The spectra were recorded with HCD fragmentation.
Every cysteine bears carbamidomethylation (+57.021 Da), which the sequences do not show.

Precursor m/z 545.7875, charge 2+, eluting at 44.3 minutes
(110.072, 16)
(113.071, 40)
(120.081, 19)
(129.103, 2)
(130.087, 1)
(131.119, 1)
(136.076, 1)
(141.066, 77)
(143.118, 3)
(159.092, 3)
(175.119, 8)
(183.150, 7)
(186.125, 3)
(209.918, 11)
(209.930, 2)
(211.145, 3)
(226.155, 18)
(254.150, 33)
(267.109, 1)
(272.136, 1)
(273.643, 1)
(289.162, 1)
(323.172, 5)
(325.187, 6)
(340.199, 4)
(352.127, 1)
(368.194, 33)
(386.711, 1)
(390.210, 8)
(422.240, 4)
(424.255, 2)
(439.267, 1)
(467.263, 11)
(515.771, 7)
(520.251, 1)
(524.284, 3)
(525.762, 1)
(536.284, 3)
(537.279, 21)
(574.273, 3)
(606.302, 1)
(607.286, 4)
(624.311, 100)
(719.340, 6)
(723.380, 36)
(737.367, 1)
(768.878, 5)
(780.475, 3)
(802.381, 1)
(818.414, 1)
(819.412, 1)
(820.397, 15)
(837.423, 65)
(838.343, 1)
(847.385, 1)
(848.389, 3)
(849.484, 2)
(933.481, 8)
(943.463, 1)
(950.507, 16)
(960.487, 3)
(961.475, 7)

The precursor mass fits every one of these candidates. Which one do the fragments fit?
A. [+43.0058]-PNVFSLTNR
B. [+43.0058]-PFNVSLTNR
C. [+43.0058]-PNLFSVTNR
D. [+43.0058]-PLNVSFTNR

Selected: D, [+43.0058]-PLNVSFTNR. Count of matched b and y ions: 5 for A, 5 for B, 7 for C and 12 for D.

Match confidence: 0.99
Labelled peaks: y1 175.119; y2 289.162; y3 390.210; y4 537.279; y5 624.311; y6 723.380; y7 837.423; y8 950.507; b1 141.066; b2 254.150; b3 368.194; b4 467.263; y2-NH3 272.136; y4-NH3 520.251; y5-H2O 606.302; y5-NH3 607.286; y7-H2O 819.412; y7-NH3 820.397; y8-NH3 933.481; b5-H2O 536.284; a1 113.071; a2 226.155; a3 340.199; a4 439.267; imm. F 120.081